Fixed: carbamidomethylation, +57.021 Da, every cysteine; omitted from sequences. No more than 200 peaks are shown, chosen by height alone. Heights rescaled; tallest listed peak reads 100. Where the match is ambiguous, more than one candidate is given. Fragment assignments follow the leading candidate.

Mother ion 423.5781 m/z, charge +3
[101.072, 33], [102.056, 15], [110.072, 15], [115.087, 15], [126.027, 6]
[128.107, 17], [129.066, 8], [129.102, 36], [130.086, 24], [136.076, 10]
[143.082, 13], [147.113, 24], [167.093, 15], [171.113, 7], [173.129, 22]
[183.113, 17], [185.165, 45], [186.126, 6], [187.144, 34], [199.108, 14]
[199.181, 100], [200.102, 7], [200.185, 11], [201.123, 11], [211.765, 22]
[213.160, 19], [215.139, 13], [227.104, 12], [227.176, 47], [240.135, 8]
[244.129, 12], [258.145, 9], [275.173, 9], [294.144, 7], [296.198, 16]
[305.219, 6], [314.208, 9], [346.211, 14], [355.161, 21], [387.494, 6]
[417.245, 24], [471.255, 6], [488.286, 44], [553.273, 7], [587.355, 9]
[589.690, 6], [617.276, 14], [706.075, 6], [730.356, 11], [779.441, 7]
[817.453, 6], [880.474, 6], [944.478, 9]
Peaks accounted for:
| m/z | ion |
|---|---|
| 147.113 | y1 |
| 275.173 | y2 |
| 346.211 | y3 |
| 417.245 | y4 |
| 488.286 | y5 |
| 587.355 | y6 |
| 471.255 | y9++ |
| 227.176 | b2 |
| 129.102 | y1-H2O |
| 130.086 | y1-NH3 |
| 258.145 | y2-NH3 |
| 199.181 | a2 |
| 355.161 | int. PEQ |
| 101.072 | immonium Q |
| 102.056 | immonium E |
| 200.185 | a2 M+1 |
Rank 1: ILTPEQVAAAQK (almost certain, 99%)
Chemical formula: C56H97N15O18; Calculated monoisotopic mass: 1267.7136 Da; Precursor error: -0.9 ppm; Share of listed intensity explained: 48%; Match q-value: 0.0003; Source protein: Phasin (phaP1, Q0KBV4); Residues: 2-13; Residues the ladder does not order: P4-Q6

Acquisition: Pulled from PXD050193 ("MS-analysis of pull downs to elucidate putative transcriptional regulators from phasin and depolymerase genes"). Species: Cupriavidus necator H16. Biotinylated promoter DNA on streptavidin magnetic beads pulled down proteins from French-press lysates. Eluates were separated by SDS-PAGE, then in-gel reduced, alkylated and trypsin-digested, and desalted on C18 StageTips. Analysis used a 50 cm C18 nanoLC column on a Q Exactive HF, DDA top10 HCD. Enzyme used for proteolysis: trypsin. Spectra were acquired on Q Exactive HF. The peak lists were processed by MaxQuant, which moves fragments of known charge to their 1+ m/z.